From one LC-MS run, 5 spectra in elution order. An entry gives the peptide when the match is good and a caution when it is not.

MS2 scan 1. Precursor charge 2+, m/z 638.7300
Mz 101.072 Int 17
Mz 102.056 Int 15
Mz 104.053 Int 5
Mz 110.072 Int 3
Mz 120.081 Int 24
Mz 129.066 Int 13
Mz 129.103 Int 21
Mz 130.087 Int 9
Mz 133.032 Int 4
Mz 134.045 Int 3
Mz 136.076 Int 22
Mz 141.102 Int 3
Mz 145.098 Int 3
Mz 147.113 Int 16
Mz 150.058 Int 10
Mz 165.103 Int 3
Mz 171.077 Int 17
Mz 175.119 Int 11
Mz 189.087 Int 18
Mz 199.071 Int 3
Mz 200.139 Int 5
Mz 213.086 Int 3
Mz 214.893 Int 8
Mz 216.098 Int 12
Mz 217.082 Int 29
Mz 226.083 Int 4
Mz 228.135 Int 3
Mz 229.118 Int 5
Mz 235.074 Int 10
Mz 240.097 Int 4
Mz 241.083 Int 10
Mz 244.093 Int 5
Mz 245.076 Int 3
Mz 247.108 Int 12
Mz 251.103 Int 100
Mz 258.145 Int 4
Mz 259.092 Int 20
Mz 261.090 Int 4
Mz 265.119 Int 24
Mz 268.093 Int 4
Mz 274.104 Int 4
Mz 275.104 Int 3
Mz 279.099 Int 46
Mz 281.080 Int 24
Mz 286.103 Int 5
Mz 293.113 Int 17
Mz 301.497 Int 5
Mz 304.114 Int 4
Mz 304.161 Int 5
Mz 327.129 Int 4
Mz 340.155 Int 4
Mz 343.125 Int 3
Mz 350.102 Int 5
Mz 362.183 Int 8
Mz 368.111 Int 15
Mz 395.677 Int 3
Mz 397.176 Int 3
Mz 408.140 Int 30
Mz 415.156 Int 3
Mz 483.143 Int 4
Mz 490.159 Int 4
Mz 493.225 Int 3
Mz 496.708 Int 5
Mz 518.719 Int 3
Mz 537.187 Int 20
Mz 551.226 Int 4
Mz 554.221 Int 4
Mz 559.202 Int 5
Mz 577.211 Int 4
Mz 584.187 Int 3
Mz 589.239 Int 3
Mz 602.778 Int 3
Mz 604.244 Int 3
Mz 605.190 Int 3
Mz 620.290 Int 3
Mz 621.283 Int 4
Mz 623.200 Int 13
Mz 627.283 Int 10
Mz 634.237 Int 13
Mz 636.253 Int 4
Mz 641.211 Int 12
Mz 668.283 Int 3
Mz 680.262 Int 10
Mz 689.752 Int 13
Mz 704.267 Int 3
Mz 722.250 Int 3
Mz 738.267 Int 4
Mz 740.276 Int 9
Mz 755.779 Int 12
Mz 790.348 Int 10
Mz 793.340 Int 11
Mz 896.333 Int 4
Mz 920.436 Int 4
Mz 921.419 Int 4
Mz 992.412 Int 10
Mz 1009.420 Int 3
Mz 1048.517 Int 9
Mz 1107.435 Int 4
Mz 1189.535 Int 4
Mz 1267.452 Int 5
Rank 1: DYEEVGTDSM(ox)D, very strong
Mods: oxidation on M10; Mass error: +0.4 ppm; Intensity explained: 40%; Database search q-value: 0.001
Peak assignments: 102.056 (imm. E), 104.053 (imm. M), 134.045 (y1+), 136.076 (imm. Y), 217.082 (y2-CH4SO+), 251.103 (a2+), 258.145 (int VGT), 261.090 (b2-H2O+), 274.104 (int GTD), 279.099 (b2+), 281.080 (y2+), 304.114 (y3-CH4SO+), 350.102 (y3-H2O+), 368.111 (y3+), 408.140 (b3+), 483.143 (y4+), 537.187 (b4+), 577.211 (y6-CH4SO+), 584.187 (y5+), 623.200 (y6-H2O+), 636.253 (b5+), 641.211 (y6+), 740.276 (y7+)

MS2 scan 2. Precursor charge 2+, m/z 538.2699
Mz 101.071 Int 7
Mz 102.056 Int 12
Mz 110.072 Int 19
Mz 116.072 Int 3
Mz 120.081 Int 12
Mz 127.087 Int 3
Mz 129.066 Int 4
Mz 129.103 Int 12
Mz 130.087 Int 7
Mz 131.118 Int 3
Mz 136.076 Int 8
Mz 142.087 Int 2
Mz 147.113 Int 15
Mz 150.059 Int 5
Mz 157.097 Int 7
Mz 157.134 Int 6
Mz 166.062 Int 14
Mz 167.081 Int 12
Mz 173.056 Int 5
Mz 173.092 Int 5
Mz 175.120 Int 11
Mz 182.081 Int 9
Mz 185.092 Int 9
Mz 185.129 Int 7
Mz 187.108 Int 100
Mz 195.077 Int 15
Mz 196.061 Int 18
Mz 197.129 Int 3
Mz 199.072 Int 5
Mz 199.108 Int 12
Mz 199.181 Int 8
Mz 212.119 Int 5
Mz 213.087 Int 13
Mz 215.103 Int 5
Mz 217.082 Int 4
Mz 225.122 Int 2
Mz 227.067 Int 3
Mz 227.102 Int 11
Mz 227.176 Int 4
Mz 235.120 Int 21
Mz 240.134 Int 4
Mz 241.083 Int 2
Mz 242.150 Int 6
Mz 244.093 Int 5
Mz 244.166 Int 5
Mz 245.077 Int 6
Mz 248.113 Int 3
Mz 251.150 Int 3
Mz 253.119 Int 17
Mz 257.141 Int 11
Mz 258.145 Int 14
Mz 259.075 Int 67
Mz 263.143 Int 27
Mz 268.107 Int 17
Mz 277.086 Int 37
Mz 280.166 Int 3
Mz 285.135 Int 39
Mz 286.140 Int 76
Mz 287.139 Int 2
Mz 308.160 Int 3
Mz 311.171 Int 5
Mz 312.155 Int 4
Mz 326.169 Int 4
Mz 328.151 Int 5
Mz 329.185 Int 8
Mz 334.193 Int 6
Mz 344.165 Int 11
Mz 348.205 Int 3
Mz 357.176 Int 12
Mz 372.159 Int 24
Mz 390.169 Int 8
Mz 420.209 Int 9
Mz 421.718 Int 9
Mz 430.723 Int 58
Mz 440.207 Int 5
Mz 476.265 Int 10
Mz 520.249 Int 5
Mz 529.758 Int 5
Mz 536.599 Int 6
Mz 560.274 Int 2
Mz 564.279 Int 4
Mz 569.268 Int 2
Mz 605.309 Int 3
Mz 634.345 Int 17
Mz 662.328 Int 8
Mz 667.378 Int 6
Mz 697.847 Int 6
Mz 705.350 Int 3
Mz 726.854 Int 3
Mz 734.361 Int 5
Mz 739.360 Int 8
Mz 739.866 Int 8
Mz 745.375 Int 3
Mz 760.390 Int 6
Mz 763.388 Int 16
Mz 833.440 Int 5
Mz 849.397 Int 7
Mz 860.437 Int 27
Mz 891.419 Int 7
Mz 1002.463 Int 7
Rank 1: DVPETIGSEK via the M+1 peak, very strong
Mods: none; Intensity explained: 29%; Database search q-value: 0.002
Peak assignments: 102.056 (imm. E), 129.103 (y1-H2O+), 130.087 (y1-NH3+), 147.113 (y1+), 187.108 (a2+), 215.103 (b2+), 258.145 (y2-H2O+), 308.160 (int VPE-H2O), 312.155 (b3+), 326.169 (int VPE), 328.151 (int PET), 420.209 (y4+), 421.718 (y8-H2O++), 430.723 (y8++), 634.345 (y6+), 745.375 (y7-H2O+), 763.388 (y7+), 860.437 (y8+)

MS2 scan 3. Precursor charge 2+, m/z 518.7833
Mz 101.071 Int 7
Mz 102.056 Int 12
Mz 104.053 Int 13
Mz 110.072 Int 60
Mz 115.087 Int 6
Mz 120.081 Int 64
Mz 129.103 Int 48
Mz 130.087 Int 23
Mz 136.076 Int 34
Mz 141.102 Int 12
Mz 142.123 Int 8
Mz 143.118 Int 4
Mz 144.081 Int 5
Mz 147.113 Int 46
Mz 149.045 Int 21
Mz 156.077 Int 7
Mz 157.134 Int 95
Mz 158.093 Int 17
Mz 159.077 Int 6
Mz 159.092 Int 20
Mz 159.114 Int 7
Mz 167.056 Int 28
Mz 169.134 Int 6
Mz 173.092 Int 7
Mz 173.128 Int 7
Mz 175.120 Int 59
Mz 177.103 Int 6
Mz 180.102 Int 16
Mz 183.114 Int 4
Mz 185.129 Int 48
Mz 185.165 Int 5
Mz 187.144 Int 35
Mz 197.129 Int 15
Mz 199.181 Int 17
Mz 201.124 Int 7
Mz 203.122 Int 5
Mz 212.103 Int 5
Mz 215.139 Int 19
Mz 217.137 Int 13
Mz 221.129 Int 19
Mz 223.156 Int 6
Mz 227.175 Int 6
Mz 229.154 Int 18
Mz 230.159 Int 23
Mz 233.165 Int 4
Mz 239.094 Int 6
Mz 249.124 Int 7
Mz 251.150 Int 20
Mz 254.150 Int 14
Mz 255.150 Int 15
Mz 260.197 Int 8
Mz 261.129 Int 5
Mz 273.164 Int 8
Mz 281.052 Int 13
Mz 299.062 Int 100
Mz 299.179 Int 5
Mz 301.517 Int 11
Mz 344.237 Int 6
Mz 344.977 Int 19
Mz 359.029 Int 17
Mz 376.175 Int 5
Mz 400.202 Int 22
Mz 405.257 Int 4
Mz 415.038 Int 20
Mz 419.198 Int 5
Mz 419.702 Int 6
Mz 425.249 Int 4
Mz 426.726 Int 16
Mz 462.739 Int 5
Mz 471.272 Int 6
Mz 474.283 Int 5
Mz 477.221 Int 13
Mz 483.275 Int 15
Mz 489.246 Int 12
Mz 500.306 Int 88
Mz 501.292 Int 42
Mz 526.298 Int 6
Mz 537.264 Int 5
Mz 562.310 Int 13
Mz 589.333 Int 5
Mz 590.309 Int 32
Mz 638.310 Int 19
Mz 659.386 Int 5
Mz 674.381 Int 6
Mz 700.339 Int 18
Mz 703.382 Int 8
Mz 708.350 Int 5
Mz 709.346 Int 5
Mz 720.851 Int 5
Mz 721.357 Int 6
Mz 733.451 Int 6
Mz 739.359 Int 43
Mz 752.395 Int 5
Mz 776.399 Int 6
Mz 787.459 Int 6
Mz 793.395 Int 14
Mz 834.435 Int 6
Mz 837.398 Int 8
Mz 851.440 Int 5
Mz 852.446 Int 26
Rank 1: ALITTHHLM, very strong
Mods: none; Mass error: -1.4 ppm; Intensity explained: 28%; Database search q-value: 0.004
Peak assignments: 104.053 (imm. M), 110.072 (imm. H), 157.134 (a2+), 185.129 (b2+), 376.175 (int THH), 400.202 (y3+), 426.726 (y7++), 477.221 (int TTHH), 500.306 (b5+), 537.264 (y4+), 638.310 (y5+), 721.357 (y6-H2O+), 739.359 (y6+), 834.435 (y7-H2O+), 852.446 (y7+)

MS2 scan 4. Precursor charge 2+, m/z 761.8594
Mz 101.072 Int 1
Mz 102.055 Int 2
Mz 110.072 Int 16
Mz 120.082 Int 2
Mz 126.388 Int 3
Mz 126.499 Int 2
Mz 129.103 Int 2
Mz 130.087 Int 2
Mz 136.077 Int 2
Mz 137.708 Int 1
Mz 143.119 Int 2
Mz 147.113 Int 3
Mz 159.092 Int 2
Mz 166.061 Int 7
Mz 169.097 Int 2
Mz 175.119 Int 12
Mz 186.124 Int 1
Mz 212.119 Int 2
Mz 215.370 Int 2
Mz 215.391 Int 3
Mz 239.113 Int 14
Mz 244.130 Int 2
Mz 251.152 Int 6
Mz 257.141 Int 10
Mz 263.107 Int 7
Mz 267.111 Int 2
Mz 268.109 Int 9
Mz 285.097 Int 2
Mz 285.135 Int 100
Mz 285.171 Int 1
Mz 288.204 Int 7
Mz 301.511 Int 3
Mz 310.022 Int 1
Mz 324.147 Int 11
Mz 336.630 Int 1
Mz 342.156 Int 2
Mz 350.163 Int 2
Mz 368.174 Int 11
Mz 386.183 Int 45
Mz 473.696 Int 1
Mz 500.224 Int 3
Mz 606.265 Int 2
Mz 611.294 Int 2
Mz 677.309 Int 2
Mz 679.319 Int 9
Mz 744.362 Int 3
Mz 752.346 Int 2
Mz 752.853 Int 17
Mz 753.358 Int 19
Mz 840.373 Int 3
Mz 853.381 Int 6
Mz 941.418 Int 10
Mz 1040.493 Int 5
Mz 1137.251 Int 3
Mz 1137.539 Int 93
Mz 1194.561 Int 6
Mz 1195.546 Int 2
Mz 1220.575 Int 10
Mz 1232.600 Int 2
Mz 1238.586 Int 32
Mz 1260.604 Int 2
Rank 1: FHTPVTYAMQGDR, very strong
Mods: none; Mass error: +0.5 ppm; Intensity explained: 78%; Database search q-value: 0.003
Peak assignments: 101.072 (imm. Q), 110.072 (imm. H), 120.082 (imm. F), 136.077 (imm. Y), 175.119 (y1+), 239.113 (int HT), 257.141 (a2+), 285.135 (b2+), 368.174 (b3-H2O+), 386.183 (b3+), 606.265 (y5+), 677.309 (y6+), 679.319 (y12-H2O++), 752.853 (parent-H2O++), 753.358 (parent-H2O++ isotope), 840.373 (y7+), 941.418 (y8+), 1040.493 (y9+), 1137.539 (y10+), 1220.575 (y11-H2O+), 1238.586 (y11+)

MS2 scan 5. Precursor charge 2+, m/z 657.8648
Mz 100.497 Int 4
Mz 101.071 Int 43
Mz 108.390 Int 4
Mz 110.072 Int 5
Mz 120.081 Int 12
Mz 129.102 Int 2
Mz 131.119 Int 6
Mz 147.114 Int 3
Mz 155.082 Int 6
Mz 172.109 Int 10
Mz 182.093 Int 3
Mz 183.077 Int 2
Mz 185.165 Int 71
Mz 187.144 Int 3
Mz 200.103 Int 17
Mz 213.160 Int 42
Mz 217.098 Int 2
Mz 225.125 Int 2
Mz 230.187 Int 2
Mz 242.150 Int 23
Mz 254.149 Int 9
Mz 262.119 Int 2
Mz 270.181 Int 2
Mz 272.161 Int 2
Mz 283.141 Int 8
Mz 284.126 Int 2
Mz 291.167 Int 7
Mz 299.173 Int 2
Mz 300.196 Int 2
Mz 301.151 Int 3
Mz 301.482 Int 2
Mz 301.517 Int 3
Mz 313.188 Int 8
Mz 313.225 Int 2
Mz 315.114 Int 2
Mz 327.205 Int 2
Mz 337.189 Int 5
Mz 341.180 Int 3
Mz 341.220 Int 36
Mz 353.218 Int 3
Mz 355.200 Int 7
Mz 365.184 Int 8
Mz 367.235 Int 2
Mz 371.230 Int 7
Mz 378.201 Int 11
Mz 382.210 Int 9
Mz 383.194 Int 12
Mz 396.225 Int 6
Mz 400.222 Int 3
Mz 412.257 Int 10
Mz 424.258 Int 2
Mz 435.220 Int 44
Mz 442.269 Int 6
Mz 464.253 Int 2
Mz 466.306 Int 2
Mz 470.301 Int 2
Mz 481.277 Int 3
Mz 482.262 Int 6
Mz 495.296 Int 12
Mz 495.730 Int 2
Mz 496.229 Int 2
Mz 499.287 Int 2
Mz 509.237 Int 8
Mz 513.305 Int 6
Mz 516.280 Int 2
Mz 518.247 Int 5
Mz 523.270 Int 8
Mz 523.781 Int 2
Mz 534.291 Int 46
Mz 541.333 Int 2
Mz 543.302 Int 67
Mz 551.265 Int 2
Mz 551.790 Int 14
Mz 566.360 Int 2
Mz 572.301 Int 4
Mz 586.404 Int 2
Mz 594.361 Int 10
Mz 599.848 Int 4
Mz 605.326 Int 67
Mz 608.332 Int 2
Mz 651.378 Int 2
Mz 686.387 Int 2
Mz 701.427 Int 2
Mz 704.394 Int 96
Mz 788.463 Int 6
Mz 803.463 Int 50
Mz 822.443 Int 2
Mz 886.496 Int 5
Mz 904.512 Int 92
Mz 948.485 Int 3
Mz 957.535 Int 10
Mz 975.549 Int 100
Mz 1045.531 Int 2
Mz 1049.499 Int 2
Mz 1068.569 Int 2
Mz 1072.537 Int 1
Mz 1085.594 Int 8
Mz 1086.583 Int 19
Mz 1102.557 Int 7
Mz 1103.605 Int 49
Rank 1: VLGPC(cam)SDILK(cam)R, very weak
Peak assignments: 185.165 (a2+), 213.160 (b2+), 270.181 (b3+), 367.235 (b4+), 523.270 (y8++), 551.790 (y9++), 586.404 (y4+), 608.332 (y10++), 701.427 (y5+), 788.463 (y6+), 948.485 (y7+), 1045.531 (y8+), 1102.557 (y9+)

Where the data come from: A survey of the proteomes of about 100 taxonomically diverse organisms from all kingdoms of life (bacteria, archaea, protists, fungi, plants, animals), measured with one standardized workflow using a microstructured chromatography column. Eukaryotic digests were split into 8 high-pH reversed-phase fractions, while prokaryotes were measured as single runs. The data are used to compare proteome composition across species and to train peptide property prediction. Experimental condition: organism: Gallus gallus; fraction: high-pH fraction 7. Cleavage enzyme: trypsin. Note that the data were acquired on Q Exactive with HCD fragmentation.